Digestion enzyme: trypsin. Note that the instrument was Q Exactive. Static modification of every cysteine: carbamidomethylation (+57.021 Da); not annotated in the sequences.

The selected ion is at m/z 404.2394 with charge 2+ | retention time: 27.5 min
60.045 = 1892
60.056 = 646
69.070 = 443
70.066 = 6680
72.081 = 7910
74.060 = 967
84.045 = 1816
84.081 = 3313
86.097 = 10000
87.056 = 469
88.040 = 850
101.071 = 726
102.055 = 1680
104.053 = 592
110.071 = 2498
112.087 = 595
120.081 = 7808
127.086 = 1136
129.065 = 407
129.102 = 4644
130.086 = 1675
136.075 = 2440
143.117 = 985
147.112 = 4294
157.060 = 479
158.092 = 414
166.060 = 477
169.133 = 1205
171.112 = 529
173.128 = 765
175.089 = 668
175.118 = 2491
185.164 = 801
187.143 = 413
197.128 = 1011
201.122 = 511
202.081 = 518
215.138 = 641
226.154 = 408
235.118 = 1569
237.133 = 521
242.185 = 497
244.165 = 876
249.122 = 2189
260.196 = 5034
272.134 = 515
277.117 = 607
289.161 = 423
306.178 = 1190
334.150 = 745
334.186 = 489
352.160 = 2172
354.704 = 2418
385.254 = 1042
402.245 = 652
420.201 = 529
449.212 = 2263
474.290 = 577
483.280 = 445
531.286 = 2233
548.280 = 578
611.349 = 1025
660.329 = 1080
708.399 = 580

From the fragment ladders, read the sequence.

Precursor m/z = 404.2394, charge = 2+, neutral mass = 806.464 Da.

Series: y; read from: C-terminus; start: water plus a proton (19.018):
y1 147.112: +128.094 = K
y2 260.196: +113.084 = L/I
y4 474.290: +214.094 = maybe D + V; order not shown
y5 611.349: +137.059 = H
y6 708.399: +97.050 = P
MH+ minus the last y ion: 99.07 = V

Starting from a proton (1.007), the b series reads from the N-terminus:
b2 197.128: +196.121 = maybe P + V; order not shown
b3 334.186: +137.058 = H
b5 548.280: +214.094 = maybe D + V; order not shown
Last b ion to whole peptide (MH+, less water): 241.18 = maybe K + L/I; order not shown

Partial sequence: VPH(214.094 Da)LK. L stands for leucine or isoleucine, which have the same mass.

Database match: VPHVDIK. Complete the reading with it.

214.094 Da is VD, whose residues add up to 214.095.
The peptide's calculated mass is 806.465 Da.

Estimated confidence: 0.99
Interpreted peaks: 70.066 [P immonium], 72.081 [V immonium], 84.081 [K-NH3 immonium], 86.097 [L/I immonium], 88.040 [D immonium], 110.071 [H immonium], 129.102 [y1-H2O], 130.086 [y1-NH3], 147.112 [y1], 169.133 [a2], 197.128 [b2], 235.118 [PH internal], 237.133 [HV internal], 242.185 [y2-H2O], 260.196 [y2], 306.178 [y5 2+], 334.186 [b3], 352.160 [HVD internal], 354.704 [y6 2+], 449.212 [PHVD internal], 474.290 [y4], 548.280 [b5], 611.349 [y5], 708.399 [y6]